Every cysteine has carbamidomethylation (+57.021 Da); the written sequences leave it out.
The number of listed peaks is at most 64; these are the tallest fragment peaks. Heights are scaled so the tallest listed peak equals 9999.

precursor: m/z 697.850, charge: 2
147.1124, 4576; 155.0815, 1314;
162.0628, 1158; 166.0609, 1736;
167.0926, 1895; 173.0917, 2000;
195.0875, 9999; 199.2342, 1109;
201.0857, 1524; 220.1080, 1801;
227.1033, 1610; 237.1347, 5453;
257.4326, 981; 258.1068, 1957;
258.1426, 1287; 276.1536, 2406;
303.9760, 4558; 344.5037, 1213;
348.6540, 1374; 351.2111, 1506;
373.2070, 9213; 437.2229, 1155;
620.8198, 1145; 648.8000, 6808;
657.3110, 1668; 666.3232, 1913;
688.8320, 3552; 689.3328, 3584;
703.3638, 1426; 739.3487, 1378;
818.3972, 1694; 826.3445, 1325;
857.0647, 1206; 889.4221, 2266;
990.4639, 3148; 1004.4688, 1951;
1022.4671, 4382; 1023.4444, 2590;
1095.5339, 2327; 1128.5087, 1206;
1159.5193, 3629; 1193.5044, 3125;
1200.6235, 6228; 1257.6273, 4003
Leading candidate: HGPLTADGTTAPEK
Certainty: secure, 99%
Chemical formula: C59H95N17O22
Monoisotopic mass: 1393.6838 Da
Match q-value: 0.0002
Observed mass: 1393.685 Da
Residues the ladder does not order: P3-L4, G8-A11
What each peak is: y1 = 147.1124, internal-GP = 155.0815, a2 = 167.0926, internal-TA = 173.0917, b2 = 195.0875, internal-PE = 227.1033, y2-H2O = 258.1426, y2 = 276.1536, y3 = 373.2070, prec-H2O^2 = 688.8320, prec-NH3^2 = 689.3328, y7 = 703.3638, y8 = 818.3972, y9 = 889.4221, y10 = 990.4639, b11-H2O = 1004.4688, y12 = 1200.6235, y13 = 1257.6273

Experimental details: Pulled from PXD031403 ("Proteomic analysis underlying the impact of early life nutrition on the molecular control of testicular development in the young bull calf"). This sample is of Bos taurus origin. The sample: material: testes parenchyma. Proteolytic enzyme: trypsin. The peptide ions were fragmented by HCD; the mass spectrometer was Q Exactive.